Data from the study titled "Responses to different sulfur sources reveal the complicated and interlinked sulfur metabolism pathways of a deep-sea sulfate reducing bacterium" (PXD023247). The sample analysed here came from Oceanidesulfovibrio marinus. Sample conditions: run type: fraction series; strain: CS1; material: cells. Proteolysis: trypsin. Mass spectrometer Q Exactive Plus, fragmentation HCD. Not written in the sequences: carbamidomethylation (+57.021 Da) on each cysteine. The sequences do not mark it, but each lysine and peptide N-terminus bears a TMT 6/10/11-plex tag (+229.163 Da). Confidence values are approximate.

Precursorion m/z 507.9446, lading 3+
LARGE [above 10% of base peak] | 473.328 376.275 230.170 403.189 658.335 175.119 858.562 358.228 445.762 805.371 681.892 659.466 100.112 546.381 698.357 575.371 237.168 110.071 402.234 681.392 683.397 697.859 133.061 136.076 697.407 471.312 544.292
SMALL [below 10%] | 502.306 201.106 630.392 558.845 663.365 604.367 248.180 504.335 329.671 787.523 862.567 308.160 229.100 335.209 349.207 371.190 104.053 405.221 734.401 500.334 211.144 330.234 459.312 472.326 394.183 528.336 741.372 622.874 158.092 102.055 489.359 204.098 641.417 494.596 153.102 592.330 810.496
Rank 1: GAADNM[Oxidation]LMPK
Certainty: near certain
Other candidates: -
Modified residues: oxidation on M6; Molecular formula: C59[13C]8H114N14[15N]2O19S2; Calculated monoisotopic mass: 1520.8097 Da; Share of listed intensity explained: 38%
Annotated peaks: 376.275 = y1, 473.328 = y2, 237.168 = y2++, 604.367 = y3, 358.228 = b2, 544.292 = b4, 658.335 = b5, 805.371 = b6, 741.372 = b6-CH4SO, 330.234 = a2, 104.053 = Imm-M, 230.170 = tag ion